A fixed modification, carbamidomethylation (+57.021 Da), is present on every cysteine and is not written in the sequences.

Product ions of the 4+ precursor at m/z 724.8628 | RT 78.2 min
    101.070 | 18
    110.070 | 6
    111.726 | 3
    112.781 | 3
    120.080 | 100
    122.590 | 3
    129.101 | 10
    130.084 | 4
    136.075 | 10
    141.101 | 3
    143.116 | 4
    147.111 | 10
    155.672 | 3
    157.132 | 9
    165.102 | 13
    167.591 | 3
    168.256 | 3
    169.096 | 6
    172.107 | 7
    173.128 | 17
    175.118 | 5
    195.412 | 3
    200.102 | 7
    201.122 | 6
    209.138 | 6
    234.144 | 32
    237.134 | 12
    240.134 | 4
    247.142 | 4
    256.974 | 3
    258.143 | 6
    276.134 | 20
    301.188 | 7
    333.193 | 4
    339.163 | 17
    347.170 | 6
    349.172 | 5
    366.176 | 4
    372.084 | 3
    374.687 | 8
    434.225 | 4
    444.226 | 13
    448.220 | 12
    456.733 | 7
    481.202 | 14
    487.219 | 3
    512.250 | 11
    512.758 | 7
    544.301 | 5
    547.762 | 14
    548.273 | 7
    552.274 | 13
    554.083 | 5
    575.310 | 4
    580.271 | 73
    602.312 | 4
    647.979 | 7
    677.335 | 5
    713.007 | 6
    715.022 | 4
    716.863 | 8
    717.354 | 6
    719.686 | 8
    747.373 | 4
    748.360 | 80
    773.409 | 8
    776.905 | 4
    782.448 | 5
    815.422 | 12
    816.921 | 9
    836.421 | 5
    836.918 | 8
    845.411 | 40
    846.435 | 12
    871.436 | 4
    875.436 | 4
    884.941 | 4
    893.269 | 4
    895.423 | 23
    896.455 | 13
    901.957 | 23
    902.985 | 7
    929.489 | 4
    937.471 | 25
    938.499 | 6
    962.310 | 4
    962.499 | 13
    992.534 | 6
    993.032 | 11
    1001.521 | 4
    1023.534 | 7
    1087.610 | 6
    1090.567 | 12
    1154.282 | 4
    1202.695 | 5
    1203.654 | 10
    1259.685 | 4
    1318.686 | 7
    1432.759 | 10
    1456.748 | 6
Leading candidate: HVEDVPAFQALGSLNDLQFFRYN(deam)SK - 0.80; HVEDVPAFQALGSLNDLQ(deam)FFRYNSK - 0.15
The peaks do not settle the modification site.
Observed mass: 2895.422 Da
Peaks accounted for for the first candidate: 120.080 is imm F | 748.360 is b7+ | 580.271 is b5+ | 845.411 is y14++ | 234.144 is y2+ | 937.471 is y16++ | 895.423 is b8+ | 901.957 is y15++ | 276.134 is int. FQ | 101.070 is imm Q | 339.163 is b6++ | 173.128 is int. SL-CO | 547.762 is b10++ | 481.202 is b4+ | 552.274 is a5+ | 444.226 is int. PAFQ | 448.220 is b8++ | 237.134 is b2+ | 512.250 is b9++ | 147.111 is y1+ | 136.075 is imm Y | 129.101 is y1-H2O+ | 836.918 is y14-NH3++ | 374.687 is b7++ | 172.107 is int. QA-CO | 200.102 is int. QA | 169.096 is int. PA | 258.143 is int. LGS | 201.122 is int. SL | 209.138 is a2+ | 110.070 is imm H | 347.170 is int. AFQ | 677.335 is b6+ | 836.421 is y14-H2O++ | 349.172 is y3+ | 366.176 is b3+ | 1001.521 is y17++ | 602.312 is y9++ | 130.084 is y1-NH3+ | 240.134 is int. LGS-H2O | 141.101 is int. PA-CO

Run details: The sample was sourced from Homo sapiens. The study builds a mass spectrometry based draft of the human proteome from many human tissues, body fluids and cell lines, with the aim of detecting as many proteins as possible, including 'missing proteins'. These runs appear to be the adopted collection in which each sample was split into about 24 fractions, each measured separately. Digest: trypsin. The data were collected using HCD fragmentation.